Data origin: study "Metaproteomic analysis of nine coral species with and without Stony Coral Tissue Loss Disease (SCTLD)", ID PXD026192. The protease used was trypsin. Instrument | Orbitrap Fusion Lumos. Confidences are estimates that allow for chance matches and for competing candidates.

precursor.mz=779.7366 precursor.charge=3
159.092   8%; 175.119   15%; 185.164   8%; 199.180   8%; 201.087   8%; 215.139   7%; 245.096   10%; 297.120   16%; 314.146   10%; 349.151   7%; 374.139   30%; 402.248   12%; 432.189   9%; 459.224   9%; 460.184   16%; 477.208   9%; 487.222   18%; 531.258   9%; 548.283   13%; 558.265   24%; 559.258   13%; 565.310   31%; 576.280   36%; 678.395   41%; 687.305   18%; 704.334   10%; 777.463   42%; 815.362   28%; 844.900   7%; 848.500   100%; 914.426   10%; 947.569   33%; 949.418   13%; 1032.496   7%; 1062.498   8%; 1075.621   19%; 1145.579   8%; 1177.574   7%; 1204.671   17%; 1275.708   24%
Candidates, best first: {"QGQYVPM[+15.9949]EIAEQVAVIYAGVR": "very strong, 99%"}
Modified residues: oxidation on M7
Formula: C104H165N27O32S
Calculated monoisotopic mass: 2336.1835 Da
Intensity explained: 81%
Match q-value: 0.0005
Neutral mass: 2336.188 Da
Ion assignments:
- 848.500: y8
- 777.463: y7
- 678.395: y6
- 576.280: b5
- 947.569: y9
- 565.310: y5
- 374.139: internal PM[+15.9949]E
- 558.265: b5-H2O
- 1275.708: y12
- 1075.621: y10
- 487.222: internal PM[+15.9949]EI
- 687.305: internal PM[+15.9949]EIAE
- 1204.671: y11
- 460.184: b4-NH3
- 297.120: b3-NH3
- 175.119: y1
- 949.418: b8
- 548.283: y5-NH3
- 559.258: b5-NH3
- 402.248: y4
- 314.146: b3
- 245.096: internal PM[+15.9949]
- 477.208: b4
- 1062.498: b9
- 201.087: internal AE
- 349.151: internal GQY